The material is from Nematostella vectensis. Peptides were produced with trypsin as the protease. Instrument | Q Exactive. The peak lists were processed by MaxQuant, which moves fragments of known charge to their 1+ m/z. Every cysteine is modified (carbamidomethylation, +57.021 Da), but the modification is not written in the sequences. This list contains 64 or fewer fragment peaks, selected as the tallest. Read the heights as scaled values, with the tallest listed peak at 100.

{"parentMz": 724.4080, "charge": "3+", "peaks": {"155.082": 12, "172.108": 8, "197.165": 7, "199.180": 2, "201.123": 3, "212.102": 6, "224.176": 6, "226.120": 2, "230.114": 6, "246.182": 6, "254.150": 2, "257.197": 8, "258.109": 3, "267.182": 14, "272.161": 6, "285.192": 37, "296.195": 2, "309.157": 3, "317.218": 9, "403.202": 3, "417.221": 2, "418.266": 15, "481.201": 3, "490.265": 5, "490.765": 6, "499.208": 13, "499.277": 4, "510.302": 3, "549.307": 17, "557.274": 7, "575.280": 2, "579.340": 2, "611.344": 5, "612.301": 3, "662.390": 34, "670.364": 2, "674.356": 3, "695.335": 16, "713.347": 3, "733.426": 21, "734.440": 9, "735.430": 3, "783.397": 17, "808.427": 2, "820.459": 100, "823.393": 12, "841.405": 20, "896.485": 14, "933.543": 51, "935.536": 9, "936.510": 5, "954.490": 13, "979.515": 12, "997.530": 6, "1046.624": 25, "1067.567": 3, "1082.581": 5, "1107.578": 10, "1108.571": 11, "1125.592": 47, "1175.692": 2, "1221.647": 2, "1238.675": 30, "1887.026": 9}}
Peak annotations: {"y8": 820.46, "y9": 933.54, "b11": 1125.59, "b2": 285.19, "y6": 662.39, "b12": 1238.68, "y10": 1046.62, "y7": 733.43, "b8": 783.40, "y5": 549.31, "y4": 418.27, "b2-18": 267.18, "b9": 896.49, "b10-18": 979.52, "internal PG": 155.08, "b11-17": 1108.57, "b11-18": 1107.58, "y3": 317.22, "y19": 1887.03, "b1": 172.11, "a2": 257.20, "internal LSA": 272.16, "b10-18^2+ M+1": 490.77, "y2": 246.18, "internal TQ-18": 212.10, "b10": 997.53, "internal TQ": 230.11, "b6": 611.34, "b10-18^2+": 490.27, "y4-17^2+": 201.12, "internal SAIM": 403.20, "b5": 510.30, "internal LSA-18": 254.15, "b12-17": 1221.65, "internal PGA": 226.12, "y11-17^2+": 579.34}
Matches:
- [Carbamyl]-KIPGATGDLTQLLSAIMTAVK (90%)
Elemental formula: C95H167N25O30S
Matched intensity: 77%
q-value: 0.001
Observed mass: 2170.202 Da